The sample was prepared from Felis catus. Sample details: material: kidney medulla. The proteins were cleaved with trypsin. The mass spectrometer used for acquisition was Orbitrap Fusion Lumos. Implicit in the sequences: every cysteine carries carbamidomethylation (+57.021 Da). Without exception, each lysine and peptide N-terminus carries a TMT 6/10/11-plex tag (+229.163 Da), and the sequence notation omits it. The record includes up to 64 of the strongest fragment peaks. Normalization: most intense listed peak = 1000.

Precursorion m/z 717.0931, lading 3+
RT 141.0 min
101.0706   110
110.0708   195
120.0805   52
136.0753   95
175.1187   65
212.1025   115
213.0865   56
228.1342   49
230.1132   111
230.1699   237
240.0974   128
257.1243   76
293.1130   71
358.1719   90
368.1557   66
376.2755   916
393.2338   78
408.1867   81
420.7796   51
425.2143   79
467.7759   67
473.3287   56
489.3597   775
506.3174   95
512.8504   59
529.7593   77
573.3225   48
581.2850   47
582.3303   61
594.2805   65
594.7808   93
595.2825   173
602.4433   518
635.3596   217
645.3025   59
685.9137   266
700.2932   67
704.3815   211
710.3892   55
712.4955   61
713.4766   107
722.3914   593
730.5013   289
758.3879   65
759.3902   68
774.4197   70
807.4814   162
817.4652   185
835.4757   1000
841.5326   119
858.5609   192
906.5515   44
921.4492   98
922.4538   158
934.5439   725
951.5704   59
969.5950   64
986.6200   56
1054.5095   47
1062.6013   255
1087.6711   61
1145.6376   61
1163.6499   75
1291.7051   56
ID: YLESLVQTQQQLIK 99%
Chemical formula: C92[13C]8H167N21[15N]2O28 | Error: +0.7 ppm | Cleavages seen: 13 of 13 | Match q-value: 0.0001 | Protein match: Sorting nexin-2 (SNX2, A0ABI7YB64) | Protein positions: 537-550 | Taxon: Felis catus
Fragment annotation: 376.2755 = y1 | 489.3597 = y2 | 602.4433 = y3 | 730.5013 = y4 | 858.5609 = y5 | 986.6200 = y6 | 1087.6711 = y7 | 393.2338 = b1 | 506.3174 = b2 | 635.3596 = b3 | 722.3914 = b4 | 835.4757 = b5 | 934.5439 = b6 | 1062.6013 = b7 | 1163.6499 = b8 | 1291.7051 = b9 | 712.4955 = y4-H2O | 713.4766 = y4-NH3 | 841.5326 = y5-NH3 | 969.5950 = y6-NH3 | 704.3815 = b4-H2O | 817.4652 = b5-H2O | 1145.6376 = b8-H2O | 807.4814 = a5 | 906.5515 = a6 | 212.1025 = internal QT-H2O | 228.1342 = internal VQ | 230.1132 = internal QT | 257.1243 = internal QQ | 358.1719 = internal QTQ | 101.0706 = imm(Q) | 136.0753 = imm(Y) | 230.1699 = tag ion